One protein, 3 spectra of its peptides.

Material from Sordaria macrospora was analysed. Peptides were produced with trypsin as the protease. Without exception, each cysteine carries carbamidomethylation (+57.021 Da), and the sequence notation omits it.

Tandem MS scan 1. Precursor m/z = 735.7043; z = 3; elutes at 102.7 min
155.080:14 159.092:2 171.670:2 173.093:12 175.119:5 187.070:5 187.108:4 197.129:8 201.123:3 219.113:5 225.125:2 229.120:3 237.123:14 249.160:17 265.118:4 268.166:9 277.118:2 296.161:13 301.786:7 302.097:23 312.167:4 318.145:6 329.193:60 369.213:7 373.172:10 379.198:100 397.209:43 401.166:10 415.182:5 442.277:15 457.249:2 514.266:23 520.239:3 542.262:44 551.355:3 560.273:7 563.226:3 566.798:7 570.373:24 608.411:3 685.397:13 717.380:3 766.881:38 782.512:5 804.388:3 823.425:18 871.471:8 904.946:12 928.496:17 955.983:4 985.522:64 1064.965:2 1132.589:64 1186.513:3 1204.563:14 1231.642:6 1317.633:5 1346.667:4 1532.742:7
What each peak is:
175.119 → y1 +R
329.193 → y3 +PG
442.277 → y4 +L
570.373 → y5 +K
685.397 → y6 +D
871.471 → y7 +W
928.496 → y8 +G
985.522 → y9 +G
1132.589 → y10 +F
566.798 → y10^2+
1231.642 → y11 +V
1346.667 → y12 +D
1532.742 → y14 +GE
766.881 → y14^2+
823.425 → y15^2+ +I
904.946 → y16^2+ +Y
225.125 → b2 +(pyro)-QL
296.161 → b3 +A
397.209 → b4 +T
560.273 → b5 +Y
312.167 → y3-NH3
379.198 → b4-H2O
542.262 → b5-H2O
197.129 → a2
268.166 → a3
369.213 → a4
155.080 → internal PG
173.093 → internal AT
187.070 → internal GE
237.123 → internal TY-CO
265.118 → internal TY
302.097 → internal GED
401.166 → internal GEDV
415.182 → internal IGED
159.092 → Imm-W
Rank 1: (pyro)-QLATYIGEDVFGGWDKLPGR 99%

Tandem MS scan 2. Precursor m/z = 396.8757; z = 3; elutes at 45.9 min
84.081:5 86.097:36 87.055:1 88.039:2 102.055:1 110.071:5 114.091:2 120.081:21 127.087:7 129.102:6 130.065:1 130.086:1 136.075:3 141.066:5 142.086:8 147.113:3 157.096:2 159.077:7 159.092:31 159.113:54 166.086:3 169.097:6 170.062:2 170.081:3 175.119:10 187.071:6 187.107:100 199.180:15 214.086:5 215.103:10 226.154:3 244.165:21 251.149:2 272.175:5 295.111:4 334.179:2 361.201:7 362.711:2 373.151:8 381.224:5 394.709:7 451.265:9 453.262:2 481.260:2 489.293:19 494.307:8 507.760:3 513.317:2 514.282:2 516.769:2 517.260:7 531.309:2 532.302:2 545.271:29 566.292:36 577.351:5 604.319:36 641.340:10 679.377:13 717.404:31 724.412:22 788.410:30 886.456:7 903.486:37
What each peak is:
175.119 → y1 +R
361.201 → y2 +W
489.293 → y3 +K
604.319 → y4 +D
717.404 → y5 +L
903.486 → y6 +W
516.769 → y7^2+ +E
545.271 → y8^2+ +G
157.096 → b2 +VG
507.760 → b8^2+
886.456 → y6-NH3
129.102 → a2
373.151 → internal GEW
84.081 → Imm-K-NH3
86.097 → Imm-L/I
88.039 → Imm-D
102.055 → Imm-E
159.092 → Imm-W
Rank 1: VGEWLDKWR 99%
Looks chimeric with: DVSVFM(ox)LHPK (3+), giving y1 147.113, b2 215.103, y2 244.165, y3 381.224, y4 494.307, y5 641.340, y6 788.410

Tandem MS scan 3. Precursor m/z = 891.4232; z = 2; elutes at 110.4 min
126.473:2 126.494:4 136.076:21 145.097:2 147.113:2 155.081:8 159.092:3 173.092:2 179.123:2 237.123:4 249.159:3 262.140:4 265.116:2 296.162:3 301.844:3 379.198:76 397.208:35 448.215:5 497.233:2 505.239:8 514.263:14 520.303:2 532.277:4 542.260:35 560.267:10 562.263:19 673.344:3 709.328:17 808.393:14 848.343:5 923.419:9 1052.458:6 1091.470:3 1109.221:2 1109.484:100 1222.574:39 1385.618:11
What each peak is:
147.113 → y1 +K
262.140 → y2 +D
448.215 → y3 +W
505.239 → y4 +G
562.263 → y5 +G
709.328 → y6 +F
808.393 → y7 +V
923.419 → y8 +D
1052.458 → y9 +E
1109.484 → y10 +G
1222.574 → y11 +I
1385.618 → y12 +Y
296.162 → b3 +(pyro)-QLA
397.208 → b4 +T
560.267 → b5 +Y
673.344 → b6 +I
1091.470 → y10-H2O
379.198 → b4-H2O
542.260 → b5-H2O
532.277 → a5
145.097 → internal AT-CO
155.081 → internal AT-H2O
173.092 → internal AT
237.123 → internal TY-CO
265.116 → internal TY
136.076 → Imm-Y
159.092 → Imm-W
Rank 1: (pyro)-QLATYIGEDVFGGWDK 99%

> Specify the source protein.
Selenoprotein O (SMACR_02439, A0A8S8ZS85).

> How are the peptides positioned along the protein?
QLATYIGEDVFGGWDK (289-304), QLATYIGEDVFGGWDKLPGR (289-308), VGEWLDKWR (565-573).

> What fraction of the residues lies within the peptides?
Together they cover 29 out of 683 residues (4%).